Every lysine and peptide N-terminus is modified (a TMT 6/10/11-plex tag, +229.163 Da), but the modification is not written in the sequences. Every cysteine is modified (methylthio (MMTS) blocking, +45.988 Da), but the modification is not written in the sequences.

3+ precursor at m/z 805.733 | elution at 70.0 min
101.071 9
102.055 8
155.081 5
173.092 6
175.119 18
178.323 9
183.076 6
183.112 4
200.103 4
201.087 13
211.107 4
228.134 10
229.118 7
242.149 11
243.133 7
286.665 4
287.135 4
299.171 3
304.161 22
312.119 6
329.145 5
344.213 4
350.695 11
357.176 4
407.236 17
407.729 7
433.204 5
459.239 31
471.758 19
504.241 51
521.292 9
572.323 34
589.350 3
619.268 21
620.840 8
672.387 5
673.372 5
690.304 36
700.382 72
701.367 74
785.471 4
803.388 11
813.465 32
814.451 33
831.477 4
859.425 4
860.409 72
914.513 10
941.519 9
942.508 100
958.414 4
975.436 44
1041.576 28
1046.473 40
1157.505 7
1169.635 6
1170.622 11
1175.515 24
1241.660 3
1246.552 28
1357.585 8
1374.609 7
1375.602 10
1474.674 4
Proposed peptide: NDLQLQ[+0.9840]VQAEADGLADAEER - 95%
Modified residues: deamidation on Q6; Matched intensity: 77%; Bond coverage: 19 of 19; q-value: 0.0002; Protein match: Myosin-4 (Myh4, Q5SX39); Observed mass: 2414.177 Da; Order not fixed by the main ion series: none
Fragment annotation: 175.12 [y1] | 304.16 [y2] | 433.20 [y3] | 504.24 [y4] | 619.27 [y5] | 690.30 [y6] | 803.39 [y7] | 860.41 [y8] | 975.44 [y9] | 1046.47 [y10] | 1175.52 [y11] | 1246.55 [y12] | 1374.61 [y13] | 344.21 [b1] | 459.24 [b2] | 572.32 [b3] | 700.38 [b4] | 813.47 [b5] | 942.51 [b6] | 1041.58 [b7] | 1169.64 [b8] | 287.14 [y2-NH3] | 958.41 [y9-NH3] | 1157.51 [y11-H2O] | 1357.59 [y13-NH3] | 672.39 [a4] | 785.47 [a5] | 914.51 [a6] | 173.09 [int(AE-CO)] | 183.08 [int(AE-H2O)] | 200.10 [int(QA)] | 201.09 [int(AE)] | 228.13 [int(VQ)] | 229.12 [int(DL)] | 242.15 [int(LQ)] | 243.13 [int(LQ[+0.9840])] | 299.17 [int(VQA)] | 329.15 [int(QAE)] | 357.18 [int(DLQ)] | 101.07 [Q immonium] | 102.06 [E immonium] | 1375.60 [y13 13C]

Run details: The material is from Mus musculus. Sample conditions: strain: C57BL/6J; material: quadriceps muscle; extract: TiO2 phosphopeptide enrichment (acetyl-lysine flow-through); sex: female; mixed groups: young, aged, aged + Corylin, pooled reference. Enzyme used for proteolysis: trypsin. Spectrometer: Orbitrap Fusion Lumos.